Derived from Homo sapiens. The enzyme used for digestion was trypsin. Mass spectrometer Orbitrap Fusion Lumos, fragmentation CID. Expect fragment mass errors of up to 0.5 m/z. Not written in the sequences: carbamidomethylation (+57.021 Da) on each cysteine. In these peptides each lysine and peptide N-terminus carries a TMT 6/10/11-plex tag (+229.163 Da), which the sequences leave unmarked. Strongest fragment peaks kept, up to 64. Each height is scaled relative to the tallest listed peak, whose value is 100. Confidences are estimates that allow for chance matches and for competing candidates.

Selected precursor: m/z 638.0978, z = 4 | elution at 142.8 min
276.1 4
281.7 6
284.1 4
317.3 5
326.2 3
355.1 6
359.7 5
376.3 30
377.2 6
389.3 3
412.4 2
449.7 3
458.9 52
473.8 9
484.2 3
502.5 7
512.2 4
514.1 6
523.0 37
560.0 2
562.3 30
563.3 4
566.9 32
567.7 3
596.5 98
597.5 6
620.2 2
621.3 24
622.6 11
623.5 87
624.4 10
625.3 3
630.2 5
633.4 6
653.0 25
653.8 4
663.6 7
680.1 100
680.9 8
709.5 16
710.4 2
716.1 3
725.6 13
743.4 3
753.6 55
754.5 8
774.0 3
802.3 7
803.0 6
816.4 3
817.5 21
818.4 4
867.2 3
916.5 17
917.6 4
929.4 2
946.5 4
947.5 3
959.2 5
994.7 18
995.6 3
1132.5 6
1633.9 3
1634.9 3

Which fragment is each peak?
m/z 281.7: y2^2
m/z 376.3: y1
m/z 377.2: y1 13C
m/z 458.9: y6^2
m/z 473.8: b6^2
m/z 523.0: y7^2
m/z 562.3: y2
m/z 563.3: y2 13C
m/z 566.9: b8^2
m/z 596.5: y8^2
m/z 621.3: b3
m/z 623.5: b9^2
m/z 633.4: y3
m/z 653.0: y9^2
m/z 680.1: b10^2
m/z 709.5: y10^2
m/z 753.6: b11^2
m/z 774.0: y11^2
m/z 817.5: b5
m/z 818.4: b5 13C
m/z 867.2: y13^2
m/z 916.5: y6
m/z 917.6: y6 13C
m/z 946.5: b6
m/z 959.2: b15^2
m/z 994.7: b16^2
m/z 1132.5: b8
m/z 1633.9: b12
m/z 1634.9: b12 13C

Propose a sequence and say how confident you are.
DYIPVEGELLFQPGEAWK, 99%